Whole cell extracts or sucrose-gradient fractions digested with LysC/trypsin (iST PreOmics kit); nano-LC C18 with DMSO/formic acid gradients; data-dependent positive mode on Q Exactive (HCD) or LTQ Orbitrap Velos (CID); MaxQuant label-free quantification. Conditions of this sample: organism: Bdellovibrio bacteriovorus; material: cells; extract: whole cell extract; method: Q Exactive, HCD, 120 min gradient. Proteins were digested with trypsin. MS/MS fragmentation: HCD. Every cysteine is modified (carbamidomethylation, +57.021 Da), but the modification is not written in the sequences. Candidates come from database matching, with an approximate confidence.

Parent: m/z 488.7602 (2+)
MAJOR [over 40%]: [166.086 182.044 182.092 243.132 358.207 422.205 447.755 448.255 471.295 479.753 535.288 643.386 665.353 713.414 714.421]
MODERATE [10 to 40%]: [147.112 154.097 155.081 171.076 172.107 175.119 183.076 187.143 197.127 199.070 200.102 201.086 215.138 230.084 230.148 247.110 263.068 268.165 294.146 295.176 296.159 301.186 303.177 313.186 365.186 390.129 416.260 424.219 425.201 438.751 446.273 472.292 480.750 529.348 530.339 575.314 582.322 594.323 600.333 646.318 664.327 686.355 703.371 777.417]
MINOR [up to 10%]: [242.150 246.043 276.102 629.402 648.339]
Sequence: QALELGAM[+15.9949]K, confident
Modifications: oxidation on M8; Chemical formula: C41H73N11O14S; Calculated monoisotopic mass: 975.5059 Da; Share of listed intensity explained: 48%; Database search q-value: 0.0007; Measured neutral mass: 975.506 Da; Stretches of unproven order: Q1-A2
Ion assignments: 147.112 -> y1+ | 172.107 -> a2+ | 182.092 -> b2-H2O+ | 183.076 -> b2-NH3+ | 200.102 -> b2+ | 230.148 -> y2-CH4SO+ | 242.150 -> int LGA | 276.102 -> int GAM[+15.9949] | 294.146 -> y2+ | 295.176 -> b3-H2O+ | 296.159 -> b3-NH3+ | 301.186 -> y3-CH4SO+ | 313.186 -> b3+ | 358.207 -> y4-CH4SO+ | 365.186 -> y3+ | 422.205 -> y4+ | 424.219 -> b4-H2O+ | 425.201 -> b4-NH3+ | 471.295 -> y5-CH4SO+ | 479.753 -> precursor-H2O++ | 535.288 -> y5+ | 594.323 -> b6-H2O+ | 600.333 -> y6-CH4SO+ | 646.318 -> y6-H2O+ | 664.327 -> y6+ | 665.353 -> b7-H2O+ | 713.414 -> y7-CH4SO+ | 777.417 -> y7+